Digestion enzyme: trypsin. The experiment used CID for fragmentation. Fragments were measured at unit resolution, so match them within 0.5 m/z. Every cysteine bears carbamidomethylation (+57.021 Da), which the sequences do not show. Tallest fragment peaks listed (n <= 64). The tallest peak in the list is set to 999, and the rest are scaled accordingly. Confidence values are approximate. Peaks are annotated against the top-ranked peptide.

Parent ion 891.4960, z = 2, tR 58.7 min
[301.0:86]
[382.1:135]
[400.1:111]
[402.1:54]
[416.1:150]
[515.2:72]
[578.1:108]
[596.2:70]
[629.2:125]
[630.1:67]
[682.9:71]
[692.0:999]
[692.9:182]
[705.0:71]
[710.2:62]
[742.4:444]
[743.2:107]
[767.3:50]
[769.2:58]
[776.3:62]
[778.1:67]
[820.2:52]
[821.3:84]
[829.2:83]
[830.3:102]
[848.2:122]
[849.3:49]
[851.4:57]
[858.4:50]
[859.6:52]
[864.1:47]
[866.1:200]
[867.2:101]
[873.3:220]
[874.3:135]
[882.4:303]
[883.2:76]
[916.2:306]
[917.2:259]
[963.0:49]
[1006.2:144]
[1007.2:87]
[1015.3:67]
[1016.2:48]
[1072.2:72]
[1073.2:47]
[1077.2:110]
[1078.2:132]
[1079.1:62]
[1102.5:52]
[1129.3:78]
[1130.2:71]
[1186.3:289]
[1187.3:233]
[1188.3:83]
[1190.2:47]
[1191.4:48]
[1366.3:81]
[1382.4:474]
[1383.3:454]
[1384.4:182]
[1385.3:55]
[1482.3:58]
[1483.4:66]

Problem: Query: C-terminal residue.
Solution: Arginine (R)

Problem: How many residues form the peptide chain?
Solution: Number of residues: 19.

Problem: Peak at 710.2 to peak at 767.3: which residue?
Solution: The gap is 57.1, which matches glycine (G), residue mass 57.0.

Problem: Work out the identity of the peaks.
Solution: y3 +QLR (416.1); y4 +V (515.2); y5 +N (629.2); y7 +SL (829.2); y8 +S (916.2); y9 +V (1015.3); y10 +G (1072.2); y11 +G (1129.3); y12 +G (1186.3); y14 +PV (1382.4); y14²⁺ (692.0); y15 +T (1483.4); b5 (400.1); b7 +PV (596.2); b9 +GG (710.2); b10 +G (767.3); b11 +V (866.1); b16 (1366.3); b5-H2O (382.1); b7-H2O (578.1); b11-H2O (848.2); y6 or y15²⁺ (742.4); precursor-H2O²⁺ (882.4); y5 M+1 (630.1); b11-H2O M+1 (849.3); b11 M+1 (867.2); y9 M+1 (1016.2); y10 M+1 (1073.2); y12 M+1 (1187.3); y14 M+1 (1383.3)

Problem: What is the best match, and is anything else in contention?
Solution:
* GGLATPVGGGVSSLNVQLR 99%